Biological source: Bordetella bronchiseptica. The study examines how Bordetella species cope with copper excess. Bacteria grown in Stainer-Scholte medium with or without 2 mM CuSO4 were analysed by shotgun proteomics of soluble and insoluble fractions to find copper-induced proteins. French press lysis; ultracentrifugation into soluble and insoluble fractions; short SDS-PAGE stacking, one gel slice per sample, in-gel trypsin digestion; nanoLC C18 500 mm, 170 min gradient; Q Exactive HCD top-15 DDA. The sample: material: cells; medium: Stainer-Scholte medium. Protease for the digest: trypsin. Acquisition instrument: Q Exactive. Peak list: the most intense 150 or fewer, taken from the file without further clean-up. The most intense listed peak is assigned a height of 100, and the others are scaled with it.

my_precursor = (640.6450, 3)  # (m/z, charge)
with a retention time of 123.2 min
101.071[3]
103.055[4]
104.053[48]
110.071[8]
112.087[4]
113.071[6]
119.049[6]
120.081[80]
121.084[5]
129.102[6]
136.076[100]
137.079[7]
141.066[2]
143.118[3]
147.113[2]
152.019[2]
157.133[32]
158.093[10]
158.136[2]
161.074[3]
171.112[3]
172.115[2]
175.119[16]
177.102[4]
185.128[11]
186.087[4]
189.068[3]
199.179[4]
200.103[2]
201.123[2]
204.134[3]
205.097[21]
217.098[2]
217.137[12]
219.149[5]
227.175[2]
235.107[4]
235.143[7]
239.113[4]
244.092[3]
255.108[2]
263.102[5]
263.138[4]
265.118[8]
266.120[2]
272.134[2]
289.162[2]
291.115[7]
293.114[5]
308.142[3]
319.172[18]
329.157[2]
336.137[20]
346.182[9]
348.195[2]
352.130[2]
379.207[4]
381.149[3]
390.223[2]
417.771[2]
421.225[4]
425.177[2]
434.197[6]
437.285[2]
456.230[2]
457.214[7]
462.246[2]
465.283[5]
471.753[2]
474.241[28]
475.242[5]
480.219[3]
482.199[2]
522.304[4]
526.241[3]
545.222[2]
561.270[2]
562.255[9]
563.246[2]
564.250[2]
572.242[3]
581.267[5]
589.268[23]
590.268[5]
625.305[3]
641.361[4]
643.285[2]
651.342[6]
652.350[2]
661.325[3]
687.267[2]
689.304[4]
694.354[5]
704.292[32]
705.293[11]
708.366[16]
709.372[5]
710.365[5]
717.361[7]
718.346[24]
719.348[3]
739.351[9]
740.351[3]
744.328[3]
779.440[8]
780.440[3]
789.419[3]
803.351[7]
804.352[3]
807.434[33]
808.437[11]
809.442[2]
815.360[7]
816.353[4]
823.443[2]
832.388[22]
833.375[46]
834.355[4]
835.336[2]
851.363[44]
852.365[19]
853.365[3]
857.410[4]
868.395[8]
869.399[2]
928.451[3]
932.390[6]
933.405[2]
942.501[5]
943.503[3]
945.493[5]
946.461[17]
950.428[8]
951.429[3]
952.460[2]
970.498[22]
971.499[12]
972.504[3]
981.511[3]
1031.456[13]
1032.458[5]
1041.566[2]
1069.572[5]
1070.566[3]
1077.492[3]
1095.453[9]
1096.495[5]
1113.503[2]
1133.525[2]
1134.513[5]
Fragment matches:
mz,ion
175.12,y(1)
289.16,y(2)
346.18,y(3)
474.24,y(4)
589.27,y(5)
704.29,y(6)
851.36,y(7)
950.43,y(8)
1113.50,y(9)
227.18,b(2)
465.28,b(4)
522.30,b(5)
651.34,b(6)
708.37,b(7)
807.43,b(8)
970.50,b(9)
1069.57,b(10)
158.09,y(1)-NH3
272.13,y(2)-NH3
329.16,y(3)-NH3
456.23,y(4)-H2O
457.21,y(4)-NH3
572.24,y(5)-NH3
687.27,y(6)-NH3
933.41,y(8)-NH3
789.42,b(8)-H2O
199.18,a(2)
437.29,a(4)
779.44,a(8)
942.50,a(9)
1041.57,a(10)
186.09,internal QG
235.11,internal FD-CO
235.14,internal VY-CO
239.11,internal TH
244.09,internal DQ
263.10,internal FD
263.14,internal VY
381.15,internal HGEG
425.18,internal THGE
101.07,Imm-Q
110.07,Imm-H
112.09,Imm-R-NH3
120.08,Imm-F
136.08,Imm-Y
121.08,Imm-F iso1
137.08,Imm-Y iso1
475.24,y(4) iso1
590.27,y(5) iso1
652.35,b(6) iso1
705.29,y(6) iso1
709.37,b(7) iso1
780.44,a(8) iso1
808.44,b(8) iso1
809.44,b(8) iso2
852.37,y(7) iso1
853.37,y(7) iso2
943.50,a(9) iso1
951.43,y(8) iso1
971.50,b(9) iso1
972.50,b(9) iso2
Best candidate: IITHGEGVYVFDDQGNR (0.99)
Modified residues: none; Monoisotopic mass: 1918.9173 Da; Mass error: -2.2 ppm; Explained intensity: 53%; Backbone bonds with an ion: 14 of 16; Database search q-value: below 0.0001; Protein match: Aminotransferase, class III (L490_1664, A0ABR4RCC0); Residues: 32-48; Organism: Bordetella bronchiseptica; Precursor neutral mass: 1918.913 Da; Residues whose order the peaks leave open: T3-H4